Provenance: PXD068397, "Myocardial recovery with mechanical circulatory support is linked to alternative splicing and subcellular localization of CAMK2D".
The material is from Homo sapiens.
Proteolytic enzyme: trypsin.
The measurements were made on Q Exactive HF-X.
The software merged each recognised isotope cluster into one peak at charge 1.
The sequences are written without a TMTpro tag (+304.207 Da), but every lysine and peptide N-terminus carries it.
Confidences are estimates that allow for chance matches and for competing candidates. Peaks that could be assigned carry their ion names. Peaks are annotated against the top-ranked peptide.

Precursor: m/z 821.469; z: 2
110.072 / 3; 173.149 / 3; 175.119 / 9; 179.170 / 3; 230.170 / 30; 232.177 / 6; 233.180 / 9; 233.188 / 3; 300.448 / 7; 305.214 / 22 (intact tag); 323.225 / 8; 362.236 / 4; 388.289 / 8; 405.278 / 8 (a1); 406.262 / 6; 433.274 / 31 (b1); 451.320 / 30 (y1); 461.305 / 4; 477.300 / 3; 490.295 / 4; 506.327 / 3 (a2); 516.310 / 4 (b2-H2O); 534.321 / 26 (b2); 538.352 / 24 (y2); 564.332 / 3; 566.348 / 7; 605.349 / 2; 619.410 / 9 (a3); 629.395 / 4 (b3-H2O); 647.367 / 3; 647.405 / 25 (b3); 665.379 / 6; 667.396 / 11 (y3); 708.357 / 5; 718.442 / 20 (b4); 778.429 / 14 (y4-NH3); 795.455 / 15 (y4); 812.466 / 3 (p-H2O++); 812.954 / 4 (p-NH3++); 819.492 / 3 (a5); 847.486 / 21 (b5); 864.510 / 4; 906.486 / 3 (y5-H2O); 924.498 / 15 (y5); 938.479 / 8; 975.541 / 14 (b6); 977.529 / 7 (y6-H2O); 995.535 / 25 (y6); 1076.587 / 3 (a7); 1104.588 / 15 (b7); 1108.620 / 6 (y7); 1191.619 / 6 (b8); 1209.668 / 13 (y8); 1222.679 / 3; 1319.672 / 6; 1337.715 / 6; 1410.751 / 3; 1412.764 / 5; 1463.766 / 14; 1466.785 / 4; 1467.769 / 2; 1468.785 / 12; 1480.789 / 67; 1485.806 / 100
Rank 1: QTIAEQESK
ID confidence: secure, 99%
Modified residues: only the fixed ones; Formula: C58[13C]14H122N14[15N]4O24; Calculated monoisotopic mass: 1640.9230 Da; Share of listed intensity explained: 51%; Bonds covered: 8 of 8; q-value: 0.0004; Protein: A-kinase anchor protein 9 (AKAP9, Q99996); Residues: 549-557; Taxon: Homo sapiens